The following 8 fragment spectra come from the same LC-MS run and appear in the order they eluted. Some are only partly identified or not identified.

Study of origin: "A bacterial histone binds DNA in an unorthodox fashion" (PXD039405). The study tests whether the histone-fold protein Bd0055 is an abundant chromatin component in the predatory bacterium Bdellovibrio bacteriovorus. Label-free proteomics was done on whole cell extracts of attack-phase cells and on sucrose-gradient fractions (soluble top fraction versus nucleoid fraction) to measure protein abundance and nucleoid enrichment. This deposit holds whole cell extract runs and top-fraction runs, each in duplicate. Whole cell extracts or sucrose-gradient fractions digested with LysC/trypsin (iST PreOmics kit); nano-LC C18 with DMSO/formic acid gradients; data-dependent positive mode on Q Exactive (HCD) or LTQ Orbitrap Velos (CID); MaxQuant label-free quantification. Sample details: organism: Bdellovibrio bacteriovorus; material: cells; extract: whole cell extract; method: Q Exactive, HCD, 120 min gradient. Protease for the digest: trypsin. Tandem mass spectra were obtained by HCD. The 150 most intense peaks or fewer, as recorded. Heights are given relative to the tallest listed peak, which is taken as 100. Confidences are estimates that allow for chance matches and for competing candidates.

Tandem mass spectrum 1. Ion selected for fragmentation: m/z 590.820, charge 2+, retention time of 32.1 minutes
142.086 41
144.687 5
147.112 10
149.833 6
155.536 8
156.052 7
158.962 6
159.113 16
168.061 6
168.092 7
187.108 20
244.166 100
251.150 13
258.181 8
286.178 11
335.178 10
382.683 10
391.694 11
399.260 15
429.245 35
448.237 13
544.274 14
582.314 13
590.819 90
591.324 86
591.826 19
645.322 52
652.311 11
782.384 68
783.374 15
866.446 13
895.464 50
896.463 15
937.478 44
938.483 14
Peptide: K(+58.01)VIHTDNAPK
Est. probability: 75%
Assignments: 147.11 -> y_1+ | 159.11 -> a_1+ | 244.17 -> y_2+ | 251.15 -> internal IH | 258.18 -> a_2+ | 286.18 -> b_2+ | 391.69 -> y_7++ | 399.26 -> b_3+ | 429.25 -> y_4+ | 448.24 -> y_8++ | 544.27 -> y_5+ | 582.31 -> precursor-NH3++ | 590.82 -> precursor++ | 591.32 -> precursor++ isotope | 591.83 -> precursor++ 2nd isotope | 645.32 -> y_6+ | 782.38 -> y_7+ | 866.45 -> b_7+ | 895.46 -> y_8+ | 896.46 -> y_8+ isotope | 937.48 -> b_8+ | 938.48 -> b_8+ isotope

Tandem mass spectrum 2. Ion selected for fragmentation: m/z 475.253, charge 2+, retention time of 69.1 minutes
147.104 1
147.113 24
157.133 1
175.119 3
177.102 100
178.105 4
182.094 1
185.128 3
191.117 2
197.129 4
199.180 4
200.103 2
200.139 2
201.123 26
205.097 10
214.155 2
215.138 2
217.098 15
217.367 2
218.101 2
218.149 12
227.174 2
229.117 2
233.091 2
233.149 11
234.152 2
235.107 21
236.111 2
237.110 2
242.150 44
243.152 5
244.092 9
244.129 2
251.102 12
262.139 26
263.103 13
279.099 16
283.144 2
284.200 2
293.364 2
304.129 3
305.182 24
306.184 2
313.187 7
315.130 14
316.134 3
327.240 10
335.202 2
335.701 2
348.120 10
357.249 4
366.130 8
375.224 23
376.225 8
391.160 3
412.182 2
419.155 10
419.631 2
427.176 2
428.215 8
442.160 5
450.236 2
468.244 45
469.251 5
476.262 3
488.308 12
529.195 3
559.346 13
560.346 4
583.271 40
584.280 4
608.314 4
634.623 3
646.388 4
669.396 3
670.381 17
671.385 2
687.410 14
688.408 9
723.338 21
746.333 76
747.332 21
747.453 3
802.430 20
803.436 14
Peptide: FDQAIIDK
Est. probability: 99%
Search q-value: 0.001
Cleavage: one end was not made by the enzyme
Assignments: 147.11 -> y_1+ | 235.11 -> a_2+ | 236.11 -> a_2+ isotope | 244.13 -> y_2-H2O+ | 262.14 -> y_2+ | 263.10 -> b_2+ | 313.19 -> internal QAI | 315.13 -> internal DQA | 316.13 -> internal DQA isotope | 335.20 -> y_6-H2O++ | 375.22 -> y_3+ | 376.23 -> y_3+ isotope | 391.16 -> b_3+ | 428.22 -> internal DQAI | 488.31 -> y_4+ | 559.35 -> y_5+ | 560.35 -> y_5+ isotope | 669.40 -> y_6-H2O+ | 670.38 -> y_6-NH3+ | 671.39 -> y_6-NH3+ isotope | 687.41 -> y_6+ | 688.41 -> y_6+ isotope | 802.43 -> y_7+ | 803.44 -> y_7+ isotope

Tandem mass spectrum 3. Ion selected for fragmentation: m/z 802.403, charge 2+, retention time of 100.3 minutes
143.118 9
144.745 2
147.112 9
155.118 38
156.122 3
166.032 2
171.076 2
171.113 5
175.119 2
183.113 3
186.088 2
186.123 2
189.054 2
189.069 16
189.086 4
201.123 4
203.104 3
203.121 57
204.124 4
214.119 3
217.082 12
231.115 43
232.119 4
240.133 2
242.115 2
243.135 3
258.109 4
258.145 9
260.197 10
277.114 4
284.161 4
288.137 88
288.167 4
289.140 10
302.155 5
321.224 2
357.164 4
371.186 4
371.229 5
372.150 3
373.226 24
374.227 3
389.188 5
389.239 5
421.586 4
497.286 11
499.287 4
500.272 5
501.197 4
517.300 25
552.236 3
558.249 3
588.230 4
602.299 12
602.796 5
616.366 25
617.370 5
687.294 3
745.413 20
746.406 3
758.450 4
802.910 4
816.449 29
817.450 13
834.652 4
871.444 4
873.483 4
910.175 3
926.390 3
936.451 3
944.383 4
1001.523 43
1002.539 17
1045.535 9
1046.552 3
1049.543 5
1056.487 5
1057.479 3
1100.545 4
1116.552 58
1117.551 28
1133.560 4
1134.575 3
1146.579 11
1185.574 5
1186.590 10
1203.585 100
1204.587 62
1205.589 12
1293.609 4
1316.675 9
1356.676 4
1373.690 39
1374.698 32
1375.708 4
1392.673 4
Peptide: VMGLSN(+0.98)GQAEVQELK
Est. probability: 99%
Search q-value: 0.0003
Assignments: 143.12 -> internal GL-CO | 147.11 -> y_1+ | 171.11 -> internal GL | 183.11 -> internal LS-H2O | 186.09 -> internal GQ | 189.07 -> internal MG | 201.12 -> internal LS | 203.12 -> a_2+ | 204.12 -> a_2+ isotope | 231.12 -> b_2+ | 232.12 -> b_2+ isotope | 240.13 -> internal GLS-H2O | 243.14 -> internal EL | 258.11 -> internal QE | 258.15 -> internal GLS | 260.20 -> y_2+ | 288.14 -> b_3+ | 289.14 -> b_3+ isotope | 302.16 -> internal MGL | 371.23 -> y_3-H2O+ | 372.15 -> internal N(+0.98)GQA | 389.19 -> internal MGLS | 389.24 -> y_3+ | 499.29 -> y_4-H2O+ | 500.27 -> y_4-NH3+ | 517.30 -> y_4+ | 602.30 -> y_11++ | 602.80 -> y_11++ isotope | 616.37 -> y_5+ | 617.37 -> y_5+ isotope | 745.41 -> y_6+ | 816.45 -> y_7+ | 817.45 -> y_7+ isotope | 1001.52 -> y_9+ | 1116.55 -> y_10+ | 1117.55 -> y_10+ isotope | 1185.57 -> y_11-H2O+ | 1203.59 -> y_11+ | 1204.59 -> y_11+ isotope | 1205.59 -> y_11+ 2nd isotope | 1316.68 -> y_12+ | 1356.68 -> y_13-NH3+ | 1373.69 -> y_13+ | 1374.70 -> y_13+ isotope | 1375.71 -> y_13+ 2nd isotope

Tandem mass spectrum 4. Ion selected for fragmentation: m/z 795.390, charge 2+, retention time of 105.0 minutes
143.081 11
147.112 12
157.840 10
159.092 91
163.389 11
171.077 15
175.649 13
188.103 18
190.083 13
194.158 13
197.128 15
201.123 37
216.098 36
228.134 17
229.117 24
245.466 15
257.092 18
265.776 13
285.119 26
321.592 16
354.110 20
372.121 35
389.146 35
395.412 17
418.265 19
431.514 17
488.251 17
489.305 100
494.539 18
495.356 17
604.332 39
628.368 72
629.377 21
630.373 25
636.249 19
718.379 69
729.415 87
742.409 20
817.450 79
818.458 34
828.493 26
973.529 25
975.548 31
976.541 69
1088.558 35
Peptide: WSDIDGVVNN(+0.98)AGITK
Est. probability: 95%
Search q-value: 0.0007
Assignments: 147.11 -> y_1+ | 159.09 -> immonium W | 389.15 -> b_3+ | 418.27 -> y_4+ | 489.31 -> y_5+ | 604.33 -> y_6+ | 718.38 -> y_7+ | 817.45 -> y_8+ | 818.46 -> y_8+ isotope | 973.53 -> y_10+ | 1088.56 -> y_11+

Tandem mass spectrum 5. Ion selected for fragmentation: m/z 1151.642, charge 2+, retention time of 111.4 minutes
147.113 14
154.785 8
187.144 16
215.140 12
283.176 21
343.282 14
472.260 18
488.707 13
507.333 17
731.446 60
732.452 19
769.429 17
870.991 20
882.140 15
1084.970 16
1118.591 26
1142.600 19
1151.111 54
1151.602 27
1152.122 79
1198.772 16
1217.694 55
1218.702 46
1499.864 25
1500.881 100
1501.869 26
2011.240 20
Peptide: TIAQTDATPGKPFIEPQFVLK via the M+1 peak
Est. probability: 90%
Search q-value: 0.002
Assignments: 147.11 -> y_1+ | 187.14 -> a_2+ | 215.14 -> b_2+ | 283.18 -> internal PGK | 731.45 -> y_6+ | 732.45 -> y_6+ isotope | 1217.69 -> y_10+ | 1218.70 -> y_10+ isotope | 1499.86 -> y_13+

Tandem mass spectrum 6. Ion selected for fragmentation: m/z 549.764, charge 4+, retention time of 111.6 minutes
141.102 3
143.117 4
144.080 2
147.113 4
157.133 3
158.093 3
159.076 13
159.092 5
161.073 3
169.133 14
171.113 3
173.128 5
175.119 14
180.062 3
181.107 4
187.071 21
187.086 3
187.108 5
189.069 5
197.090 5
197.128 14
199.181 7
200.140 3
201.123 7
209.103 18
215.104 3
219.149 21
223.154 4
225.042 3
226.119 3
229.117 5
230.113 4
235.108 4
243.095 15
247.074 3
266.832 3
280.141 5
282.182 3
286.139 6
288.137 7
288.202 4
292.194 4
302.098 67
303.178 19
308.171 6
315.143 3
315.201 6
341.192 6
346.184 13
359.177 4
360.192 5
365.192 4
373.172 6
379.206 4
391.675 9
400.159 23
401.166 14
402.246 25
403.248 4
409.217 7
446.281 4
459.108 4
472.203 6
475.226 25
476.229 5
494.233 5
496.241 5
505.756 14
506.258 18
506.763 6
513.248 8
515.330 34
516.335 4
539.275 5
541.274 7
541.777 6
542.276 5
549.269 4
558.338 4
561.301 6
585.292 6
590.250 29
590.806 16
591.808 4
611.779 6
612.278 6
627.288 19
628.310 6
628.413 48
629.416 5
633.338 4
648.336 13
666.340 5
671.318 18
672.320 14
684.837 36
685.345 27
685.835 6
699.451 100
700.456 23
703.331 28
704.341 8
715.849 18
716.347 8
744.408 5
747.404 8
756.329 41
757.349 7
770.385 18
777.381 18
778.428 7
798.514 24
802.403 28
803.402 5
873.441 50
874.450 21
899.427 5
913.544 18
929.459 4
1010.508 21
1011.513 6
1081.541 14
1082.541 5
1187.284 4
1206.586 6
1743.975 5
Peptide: DFHINEAGMVAHAVLDENGR via the M+1 peak
Est. probability: 99%
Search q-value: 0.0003
Assignments: 158.09 -> y_1-NH3+ | 175.12 -> y_1+ | 235.11 -> a_2+ | 280.14 -> internal AHA | 288.14 -> internal GMV | 308.17 -> internal VAH | 346.18 -> y_3+ | 359.18 -> internal AGMV | 365.19 -> internal HIN | 379.21 -> internal VAHA | 400.16 -> b_3+ | 472.20 -> internal LDEN | 475.23 -> y_4+ | 476.23 -> y_4+ isotope | 494.23 -> internal HINE | 505.76 -> y_9++ | 506.26 -> y_9++ isotope | 506.76 -> y_9++ 2nd isotope | 513.25 -> b_4+ | 541.27 -> y_10++ | 541.78 -> y_10++ isotope | 542.28 -> y_10++ 2nd isotope | 590.25 -> y_5+ | 590.81 -> y_11++ | 627.29 -> b_5+ | 684.84 -> y_13++ | 685.35 -> y_13++ isotope | 703.33 -> y_6+ | 704.34 -> y_6+ isotope | 756.33 -> b_6+ | 802.40 -> y_7+ | 803.40 -> y_7+ isotope | 873.44 -> y_8+ | 874.45 -> y_8+ isotope | 1010.51 -> y_9+ | 1011.51 -> y_9+ isotope | 1081.54 -> y_10+ | 1082.54 -> y_10+ isotope

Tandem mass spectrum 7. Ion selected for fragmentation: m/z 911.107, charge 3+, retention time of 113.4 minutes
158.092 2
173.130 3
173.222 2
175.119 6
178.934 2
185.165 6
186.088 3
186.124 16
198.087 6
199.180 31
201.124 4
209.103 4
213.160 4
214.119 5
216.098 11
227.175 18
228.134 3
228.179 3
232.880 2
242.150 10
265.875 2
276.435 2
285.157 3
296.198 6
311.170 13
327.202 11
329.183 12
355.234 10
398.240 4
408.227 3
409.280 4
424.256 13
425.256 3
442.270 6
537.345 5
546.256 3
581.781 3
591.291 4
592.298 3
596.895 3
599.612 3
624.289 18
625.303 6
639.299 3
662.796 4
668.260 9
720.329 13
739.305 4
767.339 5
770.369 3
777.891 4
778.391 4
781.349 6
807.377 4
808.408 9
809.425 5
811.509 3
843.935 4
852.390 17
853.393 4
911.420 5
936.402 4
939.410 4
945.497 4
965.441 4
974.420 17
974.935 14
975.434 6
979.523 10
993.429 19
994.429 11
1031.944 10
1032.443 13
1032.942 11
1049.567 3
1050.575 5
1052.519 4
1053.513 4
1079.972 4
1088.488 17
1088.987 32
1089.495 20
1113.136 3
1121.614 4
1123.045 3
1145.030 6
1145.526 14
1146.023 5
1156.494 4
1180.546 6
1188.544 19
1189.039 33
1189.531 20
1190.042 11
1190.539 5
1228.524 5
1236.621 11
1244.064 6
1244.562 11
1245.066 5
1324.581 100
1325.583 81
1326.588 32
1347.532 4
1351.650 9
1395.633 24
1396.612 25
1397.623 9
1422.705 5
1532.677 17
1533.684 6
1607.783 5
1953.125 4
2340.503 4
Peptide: ILQSILDANTEHAPAYGTDEWTER via the M+1 peak
Est. probability: 99%
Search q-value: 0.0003
Assignments: 158.09 -> y_1-NH3+ | 173.13 -> internal SI-CO | 175.12 -> y_1+ | 186.09 -> internal AN | 198.09 -> internal QS-H2O | 199.18 -> a_2+ | 201.12 -> internal SI | 209.10 -> internal HA | 216.10 -> internal QS | 227.18 -> b_2+ | 228.18 -> b_2+ isotope | 242.15 -> internal LQ | 311.17 -> internal LQS-H2O | 329.18 -> internal LQS | 355.23 -> b_3+ | 424.26 -> b_4-H2O+ | 425.26 -> b_4-H2O+ isotope | 442.27 -> b_4+ | 537.35 -> b_5-H2O+ | 591.29 -> y_4+ | 592.30 -> y_4+ isotope | 662.80 -> y_11++ | 720.33 -> y_5+ | 936.40 -> y_7+ | 974.42 -> y_17++ | 993.43 -> y_8+ | 994.43 -> y_8+ isotope | 1031.94 -> y_18++ | 1032.44 -> y_18++ isotope | 1032.94 -> y_18++ 2nd isotope | 1079.97 -> y_19-NH3++ | 1088.49 -> y_19++ | 1088.99 -> y_19++ isotope | 1089.50 -> y_19++ 2nd isotope | 1145.03 -> y_20++ | 1145.53 -> y_20++ isotope | 1146.02 -> y_20++ 2nd isotope | 1156.49 -> y_9+ | 1188.54 -> y_21++ | 1189.04 -> y_21++ isotope | 1189.53 -> y_21++ 2nd isotope | 1190.04 -> y_21++ 3rd isotope | 1244.06 -> y_22-NH3++ | 1244.56 -> y_22-NH3++ isotope | 1245.07 -> y_22-NH3++ 2nd isotope | 1324.58 -> y_11+ | 1325.58 -> y_11+ isotope | 1326.59 -> y_11+ 2nd isotope | 1395.63 -> y_12+ | 1532.68 -> y_13+ | 1533.68 -> y_13+ isotope

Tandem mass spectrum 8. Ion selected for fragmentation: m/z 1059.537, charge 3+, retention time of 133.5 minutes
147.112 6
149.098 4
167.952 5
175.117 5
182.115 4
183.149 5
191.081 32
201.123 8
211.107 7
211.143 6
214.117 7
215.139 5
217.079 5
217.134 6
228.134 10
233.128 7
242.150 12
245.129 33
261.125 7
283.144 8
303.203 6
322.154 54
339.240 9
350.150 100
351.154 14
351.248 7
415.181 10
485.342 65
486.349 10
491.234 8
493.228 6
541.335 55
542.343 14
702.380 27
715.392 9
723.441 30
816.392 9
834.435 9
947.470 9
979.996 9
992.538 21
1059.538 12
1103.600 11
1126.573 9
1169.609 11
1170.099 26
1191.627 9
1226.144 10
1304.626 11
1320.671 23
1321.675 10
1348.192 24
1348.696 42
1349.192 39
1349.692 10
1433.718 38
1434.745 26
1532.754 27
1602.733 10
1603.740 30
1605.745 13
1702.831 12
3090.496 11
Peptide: YWMPFISGSSSETGLVLEAQTSGFDPLKK via the M+1 peak
Est. probability: 75%
Also possible: YWMPFISGSSSETGLVIEAQTSGFDPLKK via the M+1 peak (prob. 15%)
These differ only by I and L, which have the same mass.
Assignments for the first candidate: 147.11 -> y_1+ | 322.15 -> a_2+ | 339.24 -> internal PLK | 350.15 -> b_2+ | 351.15 -> b_2+ isotope | 415.18 -> internal WMP | 485.34 -> y_4+ | 486.35 -> y_4+ isotope | 992.54 -> y_9+ | 1169.61 -> y_23++ | 1191.63 -> y_11+ | 1226.14 -> y_24++ | 1320.67 -> y_12+ | 1321.68 -> y_12+ isotope | 1348.19 -> y_26++ | 1348.70 -> y_26++ isotope | 1349.19 -> y_26++ 2nd isotope | 1349.69 -> y_26++ 3rd isotope